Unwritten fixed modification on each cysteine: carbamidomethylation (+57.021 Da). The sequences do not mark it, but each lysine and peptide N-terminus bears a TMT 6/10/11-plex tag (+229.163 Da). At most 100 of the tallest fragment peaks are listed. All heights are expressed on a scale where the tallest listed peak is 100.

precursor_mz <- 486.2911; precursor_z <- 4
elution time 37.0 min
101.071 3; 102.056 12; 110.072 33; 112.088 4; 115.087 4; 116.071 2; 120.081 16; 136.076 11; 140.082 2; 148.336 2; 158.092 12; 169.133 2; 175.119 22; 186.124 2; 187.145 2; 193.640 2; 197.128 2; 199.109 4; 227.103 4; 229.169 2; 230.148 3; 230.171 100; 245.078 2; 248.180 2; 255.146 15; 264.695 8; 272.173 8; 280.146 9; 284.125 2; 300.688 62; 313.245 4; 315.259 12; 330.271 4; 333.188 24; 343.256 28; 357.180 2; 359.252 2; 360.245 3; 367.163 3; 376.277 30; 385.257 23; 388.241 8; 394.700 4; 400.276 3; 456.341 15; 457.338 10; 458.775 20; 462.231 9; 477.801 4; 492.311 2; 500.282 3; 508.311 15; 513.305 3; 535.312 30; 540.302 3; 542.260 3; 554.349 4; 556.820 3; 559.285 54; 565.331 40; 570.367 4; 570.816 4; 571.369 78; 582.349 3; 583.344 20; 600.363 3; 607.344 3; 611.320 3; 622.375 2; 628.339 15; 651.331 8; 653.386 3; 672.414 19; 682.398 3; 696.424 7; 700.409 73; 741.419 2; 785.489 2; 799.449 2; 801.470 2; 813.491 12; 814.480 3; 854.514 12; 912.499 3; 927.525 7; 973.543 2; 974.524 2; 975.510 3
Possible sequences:
#1 IIDELNVKPEGTR (near certain, 99%)
Calculated mass: 1941.1301 Da | Precursor error: +2.7 ppm | Cleavages seen: 11 of 12 | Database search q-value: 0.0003 | Protein's organism: Homo sapiens | Precursor neutral mass: 1941.135 Da
Annotated peaks:
230.17,whole tag
571.37,b3
700.41,b4
559.29,y5
565.33,y8(2+)
343.26,b1
333.19,y3
175.12,y1
458.78,y6(2+)
672.41,a4
508.31,y7(2+)
456.34,b2
813.49,b5
158.09,y1-17
315.26,a1
102.06,immonium E
457.34,int(VK)
462.23,y4
280.15,y5(2+)
199.11,int(PE-28)
227.10,int(PE)
112.09,immonium R-17
556.82,y8-17(2+)
542.26,y5-17
682.40,b4-18
284.13,int(PEG)
245.08,int(DE)
357.18,int(ELN)
Further peaks fit a co-eluting peptide: RVDLIQDLPR/3 at m/z 485.30, with y2 272.17, y3 385.26, y4 500.28, y5 628.34, y7 854.51

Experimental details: Sample organism: Homo sapiens. Experimental condition: run type: fraction series; material: synovial tissue; mixed groups: rheumatoid arthritis pools and osteoarthritis pools; extract: high pH reversed-phase peptide fraction. Proteins were cut into peptides with trypsin. Instrument: Q Exactive, HCD.